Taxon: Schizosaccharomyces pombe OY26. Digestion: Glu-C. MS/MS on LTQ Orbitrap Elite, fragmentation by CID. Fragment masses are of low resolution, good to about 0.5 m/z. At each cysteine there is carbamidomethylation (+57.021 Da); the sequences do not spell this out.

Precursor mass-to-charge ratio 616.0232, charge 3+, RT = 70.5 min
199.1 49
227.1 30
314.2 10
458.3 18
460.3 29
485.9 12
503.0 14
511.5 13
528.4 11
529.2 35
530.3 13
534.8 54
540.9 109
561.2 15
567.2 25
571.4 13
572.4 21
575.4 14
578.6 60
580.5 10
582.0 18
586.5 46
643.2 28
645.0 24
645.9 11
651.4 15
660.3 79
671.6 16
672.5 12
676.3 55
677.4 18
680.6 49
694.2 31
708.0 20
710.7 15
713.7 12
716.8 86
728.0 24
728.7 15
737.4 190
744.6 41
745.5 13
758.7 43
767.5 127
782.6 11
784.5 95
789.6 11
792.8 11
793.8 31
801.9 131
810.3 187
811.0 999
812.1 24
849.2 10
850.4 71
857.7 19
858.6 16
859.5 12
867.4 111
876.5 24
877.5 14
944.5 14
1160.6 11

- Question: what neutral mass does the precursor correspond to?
  Applying (m/z − 1.00728) × 3 yields 1845.048 Da.

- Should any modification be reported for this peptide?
  No, there is none to report.

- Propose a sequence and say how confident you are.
  LLSTLDAKKSLTDKALE - almost certain, 99%

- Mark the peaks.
  199.1	a2
227.1	b2
460.3	y4
540.9	y15 3+
578.6	y16 3+
643.2	b6
676.3	y6
677.4	y6 iso1
694.2	b13 2+
716.8	y13 2+
784.5	b15-H2O 2+
793.8	b15 2+
801.9	y15-NH3 2+ or y15-H2O 2+
810.3	y15 2+
867.4	y16 2+
876.5	y8
877.5	y8 iso1

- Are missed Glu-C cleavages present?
  None.